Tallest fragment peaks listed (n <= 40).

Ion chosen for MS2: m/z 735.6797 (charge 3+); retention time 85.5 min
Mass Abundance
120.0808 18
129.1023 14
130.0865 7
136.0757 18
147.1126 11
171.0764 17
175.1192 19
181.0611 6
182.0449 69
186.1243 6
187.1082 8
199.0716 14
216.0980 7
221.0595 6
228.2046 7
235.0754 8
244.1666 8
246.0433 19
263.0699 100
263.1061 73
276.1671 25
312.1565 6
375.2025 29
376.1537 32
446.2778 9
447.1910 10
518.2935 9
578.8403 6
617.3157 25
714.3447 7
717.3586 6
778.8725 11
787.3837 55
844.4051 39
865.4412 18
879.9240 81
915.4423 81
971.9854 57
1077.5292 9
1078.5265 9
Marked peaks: 175.1192 (y1); 276.1671 (y2); 518.2935 (y4); 865.4412 (y7); 1077.5292 (y9); 617.3157 (y10^2); 787.3837 (y13^2); 844.4051 (y14^2); 879.9240 (y15^2); 915.4423 (y16^2); 971.9854 (y17^2); 263.0699 (b2); 376.1537 (b3); 447.1910 (b4); 778.8725 (y13-NH3^2); 199.0716 (b2-CH4SO); 312.1565 (b3-CH4SO); 235.0754 (a2); 714.3447 (precursor-CH4SO^3); 120.0808 (immonium F); 1078.5265 (y9 13C)
Potential peptides: {"DM[Oxidation]LAANPQDRPDAFELETR": "very high, 99%"}
PTMs: oxidation on M2
Elemental formula: C92H145N27O34S
Theoretical neutral mass: 2204.0168 Da
Bond coverage: 11 of 18
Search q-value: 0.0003
Species: Homo sapiens
Measured neutral mass: 2204.017 Da

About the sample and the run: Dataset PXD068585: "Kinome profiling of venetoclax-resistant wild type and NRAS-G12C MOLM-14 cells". Origin (species): Homo sapiens. The digestion used trypsin. Instrument: Q Exactive HF, HCD.